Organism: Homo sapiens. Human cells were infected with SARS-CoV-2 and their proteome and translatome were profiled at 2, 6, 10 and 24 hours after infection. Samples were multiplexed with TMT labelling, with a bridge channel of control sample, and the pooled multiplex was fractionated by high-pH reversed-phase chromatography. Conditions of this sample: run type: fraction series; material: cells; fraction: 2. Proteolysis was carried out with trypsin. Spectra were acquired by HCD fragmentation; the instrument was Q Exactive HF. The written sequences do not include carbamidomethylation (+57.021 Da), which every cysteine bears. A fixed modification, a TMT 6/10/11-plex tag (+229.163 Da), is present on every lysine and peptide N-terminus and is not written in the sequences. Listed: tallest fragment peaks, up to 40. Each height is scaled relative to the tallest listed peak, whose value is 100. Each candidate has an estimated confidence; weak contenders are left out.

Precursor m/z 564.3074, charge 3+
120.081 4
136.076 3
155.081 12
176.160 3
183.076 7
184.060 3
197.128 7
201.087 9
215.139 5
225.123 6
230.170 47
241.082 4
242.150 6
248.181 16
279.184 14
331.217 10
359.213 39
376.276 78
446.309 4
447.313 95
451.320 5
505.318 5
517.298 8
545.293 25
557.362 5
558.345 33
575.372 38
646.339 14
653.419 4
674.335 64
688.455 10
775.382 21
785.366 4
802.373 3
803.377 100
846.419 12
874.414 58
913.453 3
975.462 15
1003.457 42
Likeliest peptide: EWEEAELQAK (confidence 99%)
Backbone bonds with an ion: 9 of 9
From protein: Amyloid beta precursor like protein 2 (APLP2, Q06481)
Location: 411-420
Organism: Homo sapiens
Fragment ions:
  376.28 y1
  447.31 y2
  575.37 y3
  688.46 y4
  359.21 b1
  545.29 b2
  674.34 b3
  803.38 b4
  874.41 b5
  1003.46 b6
  557.36 y3-H2O
  558.35 y3-NH3
  785.37 b4-H2O
  331.22 a1
  517.30 a2
  646.34 a3
  775.38 a4
  846.42 a5
  975.46 a6
  183.08 int EA-H2O
  201.09 int EA
  242.15 int LQ
  230.17 tag ion